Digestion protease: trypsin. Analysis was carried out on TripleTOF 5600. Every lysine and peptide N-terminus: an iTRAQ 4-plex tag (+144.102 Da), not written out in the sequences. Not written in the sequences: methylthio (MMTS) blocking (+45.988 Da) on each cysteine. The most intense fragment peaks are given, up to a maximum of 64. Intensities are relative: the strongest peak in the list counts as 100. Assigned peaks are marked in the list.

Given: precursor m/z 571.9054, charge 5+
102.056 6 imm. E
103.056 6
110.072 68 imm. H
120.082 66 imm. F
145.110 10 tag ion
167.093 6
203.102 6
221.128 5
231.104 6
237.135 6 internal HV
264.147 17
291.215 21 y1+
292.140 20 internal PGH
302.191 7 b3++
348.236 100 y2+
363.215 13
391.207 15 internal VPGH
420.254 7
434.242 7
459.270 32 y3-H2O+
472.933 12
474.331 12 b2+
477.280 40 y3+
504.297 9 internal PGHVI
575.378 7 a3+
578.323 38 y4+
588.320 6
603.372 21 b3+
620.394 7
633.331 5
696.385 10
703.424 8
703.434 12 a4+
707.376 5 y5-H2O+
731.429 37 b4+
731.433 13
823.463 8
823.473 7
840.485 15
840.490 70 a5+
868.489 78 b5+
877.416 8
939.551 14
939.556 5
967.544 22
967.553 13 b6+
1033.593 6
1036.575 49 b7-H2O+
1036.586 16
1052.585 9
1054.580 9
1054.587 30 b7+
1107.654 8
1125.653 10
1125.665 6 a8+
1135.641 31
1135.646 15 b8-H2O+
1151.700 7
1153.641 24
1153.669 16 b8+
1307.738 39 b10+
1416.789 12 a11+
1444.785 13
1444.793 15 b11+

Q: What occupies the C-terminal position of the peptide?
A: Lysine, K.

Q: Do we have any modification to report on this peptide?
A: No, none.

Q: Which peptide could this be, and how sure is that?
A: GKEQHVSVPGHVIEEDTFTEGK 99%